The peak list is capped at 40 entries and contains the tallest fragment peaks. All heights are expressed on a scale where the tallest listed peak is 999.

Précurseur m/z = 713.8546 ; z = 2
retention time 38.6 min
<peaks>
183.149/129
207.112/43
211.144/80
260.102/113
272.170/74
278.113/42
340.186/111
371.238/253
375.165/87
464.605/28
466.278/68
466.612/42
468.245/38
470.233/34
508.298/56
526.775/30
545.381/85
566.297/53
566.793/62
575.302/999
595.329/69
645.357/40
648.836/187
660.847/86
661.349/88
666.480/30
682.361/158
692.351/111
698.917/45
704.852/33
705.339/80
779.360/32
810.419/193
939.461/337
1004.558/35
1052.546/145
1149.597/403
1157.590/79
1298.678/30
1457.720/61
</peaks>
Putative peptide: (carb)-SFPIEQSSHPVR 0.99
Modified residues: carbamylation on the N-terminus | Formula: C62H95N19O20 | Calculated monoisotopic mass: 1425.7001 Da | Protein match: WD repeat-containing protein 13 (WDR13, Q9H1Z4) | Taxon: Homo sapiens | Neutral mass: 1425.695 Da | Residues the ladder does not order: P10-R12
Peaks accounted for: int PI-CO = 183.149, int PI = 211.144, b2-H2O = 260.102, b2 = 278.113, int PIE = 340.186, y3 = 371.238, b3 = 375.165, int PIEQ = 468.245, y8 2+ = 470.233, y4 = 508.298, y9 2+ = 526.775, y10-H2O 2+ = 566.297, y10-NH3 2+ = 566.793, y10 2+ = 575.302, y5 = 595.329, y11 2+ = 648.836, y6 = 682.361, precursor-H2O 2+ = 704.852, precursor-NH3 2+ = 705.339, y7 = 810.419, y8 = 939.461, y9 = 1052.546, y10 = 1149.597

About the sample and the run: The origin of the sample is Homo sapiens. Sample details: strain: BT-474; material: cultured breast cancer cells; extract: full proteome, hydrophilic strong anion exchange fractionation; fraction: 4. Digestion enzyme: trypsin. Peptide fragmentation: HCD.